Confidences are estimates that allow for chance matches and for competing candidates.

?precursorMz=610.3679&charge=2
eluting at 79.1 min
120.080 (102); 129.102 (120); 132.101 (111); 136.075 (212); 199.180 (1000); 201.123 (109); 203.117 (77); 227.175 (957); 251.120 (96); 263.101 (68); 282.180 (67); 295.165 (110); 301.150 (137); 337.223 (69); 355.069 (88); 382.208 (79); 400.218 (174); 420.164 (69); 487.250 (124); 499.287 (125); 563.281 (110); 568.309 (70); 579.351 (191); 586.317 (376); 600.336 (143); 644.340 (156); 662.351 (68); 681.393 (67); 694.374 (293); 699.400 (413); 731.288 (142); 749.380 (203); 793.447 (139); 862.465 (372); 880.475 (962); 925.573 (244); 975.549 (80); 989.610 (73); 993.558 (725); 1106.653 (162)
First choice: ILISVDGKVYL (prob. 99%)
Modifications: none
Formula: C58H98N12O16
Precursor mass error: -0.9 ppm
Explained intensity: 67%
Cleavages seen: 8 of 10
Measured neutral mass: 1218.721 Da
Annotation:
132.10: y1
136.08: immonium Y
199.18: a2
201.12: int. IS
227.18: b2
295.17: y2
301.15: int. DGK
400.22: int. VDGK
579.35: y5
694.37: y6
793.45: y7
862.47: y8-H2O
880.48: y8
925.57: b9
975.55: y9-H2O
993.56: y9
1106.65: y10

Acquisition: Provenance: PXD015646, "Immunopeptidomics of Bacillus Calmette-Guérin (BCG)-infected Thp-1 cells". Recorded for this sample: organism: Homo sapiens infected with Mycobacterium bovis BCG; strain: THP-1; material: macrophage-like cells (PMA-differentiated); treatment: infection with BCG-GFP; extract: HLA class I-bound peptides (W6/32 immunoprecipitation); fraction: pooled odd HPLC fractions. No protease was added before measurement. The peptides were measured on Orbitrap Fusion Lumos.